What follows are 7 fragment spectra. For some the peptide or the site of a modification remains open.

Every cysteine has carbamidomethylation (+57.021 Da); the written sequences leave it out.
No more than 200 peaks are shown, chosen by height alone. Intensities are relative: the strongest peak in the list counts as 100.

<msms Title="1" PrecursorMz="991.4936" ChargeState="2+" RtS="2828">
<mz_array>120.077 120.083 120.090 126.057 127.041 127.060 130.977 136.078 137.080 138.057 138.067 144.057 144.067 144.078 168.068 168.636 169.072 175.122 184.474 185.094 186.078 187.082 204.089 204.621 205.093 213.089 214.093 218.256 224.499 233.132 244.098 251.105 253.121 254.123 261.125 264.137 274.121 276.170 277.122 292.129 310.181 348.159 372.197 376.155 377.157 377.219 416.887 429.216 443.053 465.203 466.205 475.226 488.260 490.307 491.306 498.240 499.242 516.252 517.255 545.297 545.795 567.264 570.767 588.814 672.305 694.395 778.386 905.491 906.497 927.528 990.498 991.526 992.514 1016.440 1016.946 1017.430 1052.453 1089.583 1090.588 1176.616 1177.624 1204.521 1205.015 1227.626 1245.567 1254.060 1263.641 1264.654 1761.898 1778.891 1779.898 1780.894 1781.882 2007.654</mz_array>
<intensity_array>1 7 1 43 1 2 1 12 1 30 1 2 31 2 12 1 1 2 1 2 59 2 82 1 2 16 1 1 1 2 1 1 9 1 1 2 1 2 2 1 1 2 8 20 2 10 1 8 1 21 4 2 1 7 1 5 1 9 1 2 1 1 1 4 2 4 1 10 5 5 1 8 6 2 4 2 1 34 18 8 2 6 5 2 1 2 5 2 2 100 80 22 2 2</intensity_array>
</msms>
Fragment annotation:
  175.122 y1 +R
  276.170 y2 +T
  377.219 y3 +T
  490.307 y4 +I
  694.395 y6 +GF
  905.491 y8 +PN
  1089.583 y10 +PS
  545.297 y10++
  1176.616 y11 +S
  588.814 y11++
  1263.641 y12 +S
  488.260 y9-NH3++
  1778.891 y17-NH3
  120.083 immonium F
  491.306 y4 iso1
  545.795 y10++ iso1
  906.497 y8 iso1
  1090.588 y10 iso1
  1177.624 y11 iso1
  1264.654 y12 iso1
  1779.898 y17-NH3 iso1
  1780.894 y17-NH3 iso2
First choice: VSQIFGSSSPSPNGFITTR (confidence 90%)
Modifications: none | Error: -9.0 ppm | Intensity explained: 41% | Protein's organism: Homo sapiens | Neutral mass: 1980.973 Da

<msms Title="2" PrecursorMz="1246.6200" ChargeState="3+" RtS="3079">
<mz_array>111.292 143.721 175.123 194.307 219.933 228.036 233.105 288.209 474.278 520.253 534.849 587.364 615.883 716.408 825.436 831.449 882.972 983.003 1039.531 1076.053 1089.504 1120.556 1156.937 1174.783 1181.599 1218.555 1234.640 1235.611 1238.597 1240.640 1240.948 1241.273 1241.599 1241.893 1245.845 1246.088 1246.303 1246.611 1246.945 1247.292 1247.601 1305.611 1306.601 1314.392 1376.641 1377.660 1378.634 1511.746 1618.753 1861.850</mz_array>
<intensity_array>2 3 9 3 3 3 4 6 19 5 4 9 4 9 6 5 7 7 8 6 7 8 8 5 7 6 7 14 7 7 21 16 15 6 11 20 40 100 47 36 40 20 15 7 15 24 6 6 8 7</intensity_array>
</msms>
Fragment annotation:
  175.123 y1 +R
  288.209 y2 +L
  474.278 y4 +GE
  587.364 y5 +L
  716.408 y6 +E
  1089.504 y9 +EED
  1218.555 y10 +E
  1305.611 y11 +S
  1376.641 y12 +A
  1618.753 y14 +NQ
  1861.850 y16 +NE
  1377.660 y24++
  825.436 b15++
  1181.599 b21++
  1511.746 b27++
  1240.640 precursor-H2O+++
  1240.948 precursor-NH3+++
  1241.273 precursor-NH3+++ iso1
  1241.599 precursor-NH3+++ iso2
First choice: KAVQ(deam)RIAESHLQSISNLNENQASEEEDELGELR (confidence 20%); or KAVQRIAESHLQ(deam)SISNLNENQASEEEDELGELR (confidence 10%); or KAVQRIAESHLQSISN(deam)LNENQASEEEDELGELR (confidence 10%); or KAVQRIAESHLQSISNLN(deam)ENQASEEEDELGELR (confidence 5%)
Neutral mass: 3736.838 Da

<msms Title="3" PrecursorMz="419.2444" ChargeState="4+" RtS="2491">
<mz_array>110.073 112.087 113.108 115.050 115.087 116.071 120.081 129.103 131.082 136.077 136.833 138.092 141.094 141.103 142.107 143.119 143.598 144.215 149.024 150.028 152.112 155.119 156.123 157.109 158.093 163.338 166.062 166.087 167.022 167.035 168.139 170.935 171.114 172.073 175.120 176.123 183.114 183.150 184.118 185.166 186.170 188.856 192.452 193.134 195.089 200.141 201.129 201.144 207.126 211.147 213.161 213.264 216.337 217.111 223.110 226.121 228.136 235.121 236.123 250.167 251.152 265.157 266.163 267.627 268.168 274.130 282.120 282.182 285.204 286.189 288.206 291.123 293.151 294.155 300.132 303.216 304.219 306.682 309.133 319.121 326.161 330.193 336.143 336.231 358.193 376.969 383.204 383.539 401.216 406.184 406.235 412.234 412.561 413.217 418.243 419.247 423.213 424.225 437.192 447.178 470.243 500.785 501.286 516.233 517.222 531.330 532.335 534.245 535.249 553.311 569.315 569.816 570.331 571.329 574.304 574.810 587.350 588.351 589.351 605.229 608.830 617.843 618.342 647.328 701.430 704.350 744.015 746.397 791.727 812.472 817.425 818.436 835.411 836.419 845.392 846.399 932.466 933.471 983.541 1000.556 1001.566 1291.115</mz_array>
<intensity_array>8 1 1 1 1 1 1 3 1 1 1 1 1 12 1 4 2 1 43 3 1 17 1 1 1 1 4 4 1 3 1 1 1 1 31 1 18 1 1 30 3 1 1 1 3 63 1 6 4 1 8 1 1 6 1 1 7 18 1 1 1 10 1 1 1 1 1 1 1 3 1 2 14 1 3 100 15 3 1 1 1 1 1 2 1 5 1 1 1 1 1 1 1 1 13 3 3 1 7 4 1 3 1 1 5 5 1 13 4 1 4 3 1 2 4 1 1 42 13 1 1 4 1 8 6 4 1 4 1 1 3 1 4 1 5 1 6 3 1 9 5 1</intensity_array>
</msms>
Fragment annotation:
  175.120 y1 +R
  303.216 y2 +K
  152.112 y2++
  531.330 y4 +ID
  588.351 y5 +G
  701.430 y6 +L
  1000.556 y9 +GNQ
  500.785 y9++
  569.315 y10++ +H
  617.843 y11++ +P
  412.234 y11+++
  228.136 b2 +NI
  157.109 y1-H2O
  158.093 y1-NH3
  285.204 y2-H2O
  286.189 y2-NH3
  143.598 y2-NH3++
  401.216 y3-NH3
  571.329 y5-NH3
  812.472 y7-NH3
  983.541 y9-NH3
  608.830 y11-H2O++
  200.141 a2
  419.247 precursor++++
  143.119 int LG-CO
  171.114 int LG
  172.073 int GN
  183.150 int LP-CO
  185.166 int IV-CO
  195.089 int HG
  207.126 int PH-CO
  211.147 int LP
  213.161 int IV
  235.121 int PH
  300.132 int GNQ
  309.133 int HGN
  406.184 int PHGN
  413.217 int GNQL
  437.192 int HGNQ
  534.245 int PHGNQ
  647.328 int PHGNQL
  110.073 immonium H
  112.087 immonium R-NH3
  176.123 y1 iso1
  186.170 int IV-CO iso1
  201.144 a2 iso1
  236.123 int PH iso1
  304.219 y2 iso1
  501.286 y9++ iso1
  532.335 y4 iso1
  535.249 int PHGNQ iso1
  569.816 y10++ iso1
  589.351 y5 iso1
  618.342 y11++ iso1
  1001.566 y9 iso1
First choice: NIVLPHGNQLGIDKR (confidence 99%)
Modifications: none | Error: +6.7 ppm | Intensity explained: 64% | Protein's organism: Homo sapiens | Neutral mass: 1672.948 Da

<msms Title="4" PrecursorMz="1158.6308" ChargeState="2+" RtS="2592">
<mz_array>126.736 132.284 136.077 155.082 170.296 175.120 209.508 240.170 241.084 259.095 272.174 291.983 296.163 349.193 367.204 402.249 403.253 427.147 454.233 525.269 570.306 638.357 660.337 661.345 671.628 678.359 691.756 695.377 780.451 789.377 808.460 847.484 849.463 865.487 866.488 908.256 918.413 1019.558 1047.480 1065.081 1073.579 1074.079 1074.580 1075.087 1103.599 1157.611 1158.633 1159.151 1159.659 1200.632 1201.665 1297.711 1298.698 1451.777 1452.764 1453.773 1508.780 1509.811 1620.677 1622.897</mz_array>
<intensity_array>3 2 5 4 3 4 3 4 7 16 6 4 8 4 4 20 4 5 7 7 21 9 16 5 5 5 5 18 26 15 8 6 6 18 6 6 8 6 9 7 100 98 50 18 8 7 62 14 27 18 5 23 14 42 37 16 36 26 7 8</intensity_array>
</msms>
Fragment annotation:
  175.120 y1 +R
  272.174 y2 +P
  570.306 y6
  780.451 y8 +PL
  1103.599 y11 +PPE
  1200.632 y12 +P
  1297.711 y13 +P
  1451.777 y15 +PG
  1508.780 y16 +G
  1073.579 y23++
  695.377 b8
  808.460 b9 +L
  865.487 b10 +G
  1019.558 b12 +PG
  1065.081 y23-NH3++
  847.484 b10-H2O
  240.170 a3
  1158.633 precursor++
  155.082 int GP
  296.163 int PPT
  454.233 int PPTAS
  525.269 int PPTASA
  866.488 b10 iso1
  1074.079 y23++ iso1
  1074.580 y23++ iso2
  1075.087 y23++ iso3
First choice: GLPPTASALGPGPPPPEPLPGSGPR (confidence 90%)
Modifications: none | Error: +8.5 ppm | Intensity explained: 65% | Protein's organism: Homo sapiens | Neutral mass: 2315.247 Da

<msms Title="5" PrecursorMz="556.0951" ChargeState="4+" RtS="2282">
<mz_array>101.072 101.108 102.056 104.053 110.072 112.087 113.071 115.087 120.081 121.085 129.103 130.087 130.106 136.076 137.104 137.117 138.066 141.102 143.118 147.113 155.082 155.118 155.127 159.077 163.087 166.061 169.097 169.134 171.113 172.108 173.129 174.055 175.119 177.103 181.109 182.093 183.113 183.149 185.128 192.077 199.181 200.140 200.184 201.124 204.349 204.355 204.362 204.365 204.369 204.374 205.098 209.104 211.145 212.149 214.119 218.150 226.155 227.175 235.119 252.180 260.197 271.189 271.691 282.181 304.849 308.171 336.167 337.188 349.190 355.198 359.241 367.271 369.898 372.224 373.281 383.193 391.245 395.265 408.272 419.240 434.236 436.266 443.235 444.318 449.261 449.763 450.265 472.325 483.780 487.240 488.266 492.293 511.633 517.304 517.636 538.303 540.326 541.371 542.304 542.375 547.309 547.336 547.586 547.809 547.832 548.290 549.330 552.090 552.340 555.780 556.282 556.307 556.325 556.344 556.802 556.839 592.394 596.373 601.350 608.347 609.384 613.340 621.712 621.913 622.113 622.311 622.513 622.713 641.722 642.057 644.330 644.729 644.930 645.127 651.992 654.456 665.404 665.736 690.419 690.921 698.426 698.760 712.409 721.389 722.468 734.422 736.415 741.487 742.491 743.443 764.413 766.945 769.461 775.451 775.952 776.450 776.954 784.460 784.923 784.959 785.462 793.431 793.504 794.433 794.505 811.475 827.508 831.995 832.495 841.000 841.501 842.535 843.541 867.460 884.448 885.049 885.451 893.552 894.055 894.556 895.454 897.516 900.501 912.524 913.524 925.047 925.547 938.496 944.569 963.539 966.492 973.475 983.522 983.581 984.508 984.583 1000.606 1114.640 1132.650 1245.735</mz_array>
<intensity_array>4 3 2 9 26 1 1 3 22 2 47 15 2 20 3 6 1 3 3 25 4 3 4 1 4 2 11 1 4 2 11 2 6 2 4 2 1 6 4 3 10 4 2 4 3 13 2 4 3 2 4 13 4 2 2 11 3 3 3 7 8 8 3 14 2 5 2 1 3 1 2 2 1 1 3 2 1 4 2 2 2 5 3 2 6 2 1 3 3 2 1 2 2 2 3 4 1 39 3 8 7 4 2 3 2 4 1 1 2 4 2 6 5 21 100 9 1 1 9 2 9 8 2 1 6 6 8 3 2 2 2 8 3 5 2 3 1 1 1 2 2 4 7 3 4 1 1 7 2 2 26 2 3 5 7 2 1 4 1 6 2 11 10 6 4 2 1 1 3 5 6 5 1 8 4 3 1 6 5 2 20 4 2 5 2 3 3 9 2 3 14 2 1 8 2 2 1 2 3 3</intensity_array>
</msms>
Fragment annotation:
  147.113 y1 +K
  260.197 y2 +L
  373.281 y3 +I
  444.318 y4 +A
  541.371 y5 +P
  271.189 y5++
  654.456 y6 +I
  741.487 y7 +S
  842.535 y8 +T
  1000.606 y10 +SA
  549.330 y11++ +P
  893.552 y17++
  641.722 y18+++ +H
  665.404 y19+++ +A
  698.426 y20+++ +V
  436.266 b4
  690.419 b13++
  784.460 b15++ +TS
  841.000 b16++ +I
  925.047 b18++ +PA
  129.103 y1-H2O
  130.087 y1-NH3
  983.581 y10-NH3
  492.293 y10-NH3++
  540.326 y11-H2O++
  211.145 b2-NH3
  282.181 b3-NH3
  141.102 b3-H2O++
  419.240 b4-NH3
  775.451 b15-H2O++
  775.952 b15-NH3++
  831.995 b16-H2O++
  832.495 b16-NH3++
  101.108 a1
  408.272 a4
  308.171 int VAH
  395.265 int IPAI
  592.394 int PIRPK
  110.072 immonium H
  112.087 immonium R-NH3
  130.106 y1-H2O iso1
  271.691 y5++ iso1
  542.375 y5 iso1
  642.057 y18+++ iso1
  665.736 y19+++ iso1
  698.760 y20+++ iso1
  742.491 y7 iso1
  776.450 b15-NH3++ iso1
  776.954 b15-NH3++ iso2
  784.959 b15++ iso1
  785.462 b15++ iso2
  841.501 b16++ iso1
  843.541 y8 iso1
  894.055 y17++ iso1
  894.556 y17++ iso2
  925.547 b18++ iso1
  984.583 y10-NH3 iso1
First choice: KVAHPIRPKPPSATSIPAILK (confidence 90%)
Modifications: none | Error: +1.9 ppm | Intensity explained: 32% | Protein's organism: Homo sapiens | Neutral mass: 2220.351 Da

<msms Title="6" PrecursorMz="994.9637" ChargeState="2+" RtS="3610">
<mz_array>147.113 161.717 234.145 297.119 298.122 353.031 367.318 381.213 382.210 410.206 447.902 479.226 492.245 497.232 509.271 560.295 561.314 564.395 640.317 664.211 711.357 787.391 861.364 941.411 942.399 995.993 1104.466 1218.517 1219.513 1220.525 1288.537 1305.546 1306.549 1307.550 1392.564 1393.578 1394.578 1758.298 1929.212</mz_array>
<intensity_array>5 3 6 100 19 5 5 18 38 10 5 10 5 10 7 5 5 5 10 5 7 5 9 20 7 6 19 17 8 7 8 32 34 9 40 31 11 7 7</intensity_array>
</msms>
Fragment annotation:
  147.113 y1 +K
  234.145 y2 +S
  381.213 y3 +F
  509.271 y4 +Q
  640.317 y5 +M
  711.357 y6 +A
  941.411 y8 +DD
  1104.466 y9 +Y
  1218.517 y10 +N
  1305.546 y11 +S
  1392.564 y12 +S
  492.245 y4-NH3
  1288.537 y11-NH3
  1219.513 y10 iso1
  1220.525 y10 iso2
  1306.549 y11 iso1
  1307.550 y11 iso2
  1393.578 y12 iso1
  1394.578 y12 iso2
First choice: (ac)-KQGQISSNYDDAMQFSK (confidence 90%)
Modifications: acetylation on the N-terminus | Error: +9.2 ppm | Intensity explained: 52% | Protein's organism: Homo sapiens | Neutral mass: 1987.913 Da

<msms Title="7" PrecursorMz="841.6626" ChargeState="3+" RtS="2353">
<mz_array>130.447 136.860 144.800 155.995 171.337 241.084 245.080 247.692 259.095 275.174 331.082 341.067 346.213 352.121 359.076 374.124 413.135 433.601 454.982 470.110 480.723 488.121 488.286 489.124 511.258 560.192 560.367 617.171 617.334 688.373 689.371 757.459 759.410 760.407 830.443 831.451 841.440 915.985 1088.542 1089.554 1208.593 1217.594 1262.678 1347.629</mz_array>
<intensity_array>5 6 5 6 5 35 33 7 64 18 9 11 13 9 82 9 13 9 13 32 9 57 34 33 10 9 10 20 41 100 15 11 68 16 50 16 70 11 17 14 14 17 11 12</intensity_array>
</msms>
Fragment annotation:
  275.174 y3 +GAK
  346.213 y4 +A
  488.286 y6 +AA
  617.334 y7 +E
  688.373 y8 +A
  759.410 y9 +A
  830.443 y10 +A
  1088.542 y12 +EE
  1217.594 y13 +E
  245.080 b2 +ED
  241.084 int EE-H2O
  259.095 int EE
  374.124 int DEE
  689.371 y8 iso1
  760.407 y9 iso1
  831.451 y10 iso1
  1089.554 y12 iso1
First choice: EDDEEEGEDEEEEEAAAEAAAGAK (confidence 90%)
Modifications: none | Error: +3.3 ppm | Intensity explained: 54% | Protein's organism: Homo sapiens | Neutral mass: 2521.966 Da

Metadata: The sample comes from Homo sapiens. Peptides were fragmented with HCD.